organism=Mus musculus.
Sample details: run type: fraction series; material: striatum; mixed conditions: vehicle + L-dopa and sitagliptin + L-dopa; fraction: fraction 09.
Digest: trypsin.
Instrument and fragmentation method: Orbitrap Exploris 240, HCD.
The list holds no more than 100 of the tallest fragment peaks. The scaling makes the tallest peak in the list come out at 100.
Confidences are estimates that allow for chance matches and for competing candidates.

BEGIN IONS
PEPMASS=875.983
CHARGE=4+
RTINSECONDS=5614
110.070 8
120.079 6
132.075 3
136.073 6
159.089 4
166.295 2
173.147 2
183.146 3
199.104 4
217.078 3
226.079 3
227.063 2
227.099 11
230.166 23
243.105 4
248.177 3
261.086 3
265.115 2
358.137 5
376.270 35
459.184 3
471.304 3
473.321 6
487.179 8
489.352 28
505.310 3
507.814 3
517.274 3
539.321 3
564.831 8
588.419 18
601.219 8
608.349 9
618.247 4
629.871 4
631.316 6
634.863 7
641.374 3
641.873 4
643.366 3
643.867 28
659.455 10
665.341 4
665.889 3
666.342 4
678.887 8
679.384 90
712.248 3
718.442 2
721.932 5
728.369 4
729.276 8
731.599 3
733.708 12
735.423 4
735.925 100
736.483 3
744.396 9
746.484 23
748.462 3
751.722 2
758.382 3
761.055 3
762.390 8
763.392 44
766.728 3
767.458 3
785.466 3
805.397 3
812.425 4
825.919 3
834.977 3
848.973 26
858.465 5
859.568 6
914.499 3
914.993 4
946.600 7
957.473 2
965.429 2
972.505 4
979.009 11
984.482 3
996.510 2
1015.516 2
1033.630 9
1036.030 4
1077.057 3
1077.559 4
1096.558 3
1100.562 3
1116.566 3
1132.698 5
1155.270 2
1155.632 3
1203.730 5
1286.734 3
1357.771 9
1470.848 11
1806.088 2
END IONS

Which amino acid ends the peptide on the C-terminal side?
Lysine [K].

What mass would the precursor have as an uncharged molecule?
Take the m/z, subtract 1.00728, multiply what remains by 4, and you get 3499.903 Da.

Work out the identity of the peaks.
376.270: y1 +K(+229.16) | 489.352: y2 +I | 588.419: y3 +V | 659.455: y4 +A | 746.484: y5 +S | 859.568: y6 +L | 946.600: y7 +S | 1033.630: y8 +S | 1132.698: y9 +V | 1203.730: y10 +A | 507.814: b5++ | 564.831: b6++ +N | 608.349: b7++ +S | 1286.734: b8 +A | 643.867: b8++ | 1357.771: b9 +A | 679.384: b9++ | 1470.848: b10 +L | 735.925: b10++ | 848.973: b12++ +PE | 914.499: b13++ +M | 979.009: b14++ +E | 1036.030: b15++ +N | 634.863: b8-H2O++ | 199.104: int PE-CO | 227.099: int PE | 243.105: int NQ | 261.086: int EM | 358.137: int PEM | 487.179: int PEME | 601.219: int PEMEN | 729.276: int PEMENQ | 230.166: whole tag | 914.993: b13++ iso1

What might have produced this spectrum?
- (+229.16)-K(+229.16)GEQINSAALPEMENQVAVSSLSAVIK(+229.16), 99%

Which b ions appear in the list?
b5, b6, b7, b8, b9, b10, b12, b13, b14 and b15.

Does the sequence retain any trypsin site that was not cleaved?
Yes: after K1 (1 in all).

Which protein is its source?
DNA mismatch repair protein Msh2 (Msh2, P43247), residues 249 to 275.

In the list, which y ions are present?
y1, y2, y3, y4, y5, y6, y7, y8, y9 and y10.